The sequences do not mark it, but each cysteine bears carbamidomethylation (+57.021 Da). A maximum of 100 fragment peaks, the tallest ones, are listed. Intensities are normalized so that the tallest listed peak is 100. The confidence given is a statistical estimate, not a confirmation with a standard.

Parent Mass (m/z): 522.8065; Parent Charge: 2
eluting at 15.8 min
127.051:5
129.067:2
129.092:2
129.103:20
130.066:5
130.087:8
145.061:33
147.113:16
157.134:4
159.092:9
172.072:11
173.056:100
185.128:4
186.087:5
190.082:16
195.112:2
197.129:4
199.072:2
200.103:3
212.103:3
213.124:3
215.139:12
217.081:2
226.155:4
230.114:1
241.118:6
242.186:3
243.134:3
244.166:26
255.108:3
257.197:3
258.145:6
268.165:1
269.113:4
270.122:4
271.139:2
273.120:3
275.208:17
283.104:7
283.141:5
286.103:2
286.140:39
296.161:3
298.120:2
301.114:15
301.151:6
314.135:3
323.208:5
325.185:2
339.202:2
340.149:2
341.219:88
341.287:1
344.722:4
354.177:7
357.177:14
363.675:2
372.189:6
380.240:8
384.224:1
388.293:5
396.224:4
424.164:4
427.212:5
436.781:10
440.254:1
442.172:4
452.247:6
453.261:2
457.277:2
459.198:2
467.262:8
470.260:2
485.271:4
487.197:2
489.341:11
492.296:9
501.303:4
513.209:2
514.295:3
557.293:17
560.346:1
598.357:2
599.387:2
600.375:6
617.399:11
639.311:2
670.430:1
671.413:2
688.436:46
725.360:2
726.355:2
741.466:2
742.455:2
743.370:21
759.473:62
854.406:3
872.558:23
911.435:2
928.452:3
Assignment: (carb)-ELAAQTIKK
Certainty: 90%
Precursor mass error: +0.9 ppm | Backbone bonds with an ion: 8 of 8 | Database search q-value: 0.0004 | Source protein: Inter-alpha-trypsin inhibitor heavy chain H1 (ITIH1, P19827) | Taxon: Homo sapiens
Ions assigned: y_1-H2O at 129.103, y_1-NH3 at 130.087, a_1 at 145.061, y_1 at 147.113, LA-CO internal at 157.134, b_1 at 173.056, LA internal at 185.128, TI-H2O internal at 197.129, AQ internal at 200.103, QT-H2O internal at 212.103, TI internal at 215.139, QT internal at 230.114, IK internal at 242.186, y_2-H2O at 257.197, a_2 at 258.145, AAQ internal at 271.139, y_2 at 275.208, AQT-H2O internal at 283.141, b_2 at 286.140, AQT internal at 301.151, y_6++ at 344.722, b_3 at 357.177, AAQT internal at 372.189, y_7++ at 380.240, LAAQ internal at 384.224, y_3 at 388.293, y_8++ at 436.781, y_4 at 489.341, p-NH3++ at 514.295, y_5-H2O at 599.387, y_5-NH3 at 600.375, y_5 at 617.399, b_6-H2O at 639.311, y_6-H2O at 670.430, y_6-NH3 at 671.413, y_6 at 688.436, y_7-H2O at 741.466, y_7 at 759.473, y_8 at 872.558

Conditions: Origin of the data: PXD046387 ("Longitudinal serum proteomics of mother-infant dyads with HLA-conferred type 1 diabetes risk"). Sample source (organism): Homo sapiens. Sample details: material: serum; clinical group: HLA-conferred type 1 diabetes risk; time: time of delivery. For digestion, trypsin was used. How were the spectra acquired? On Q Exactive HF, using HCD.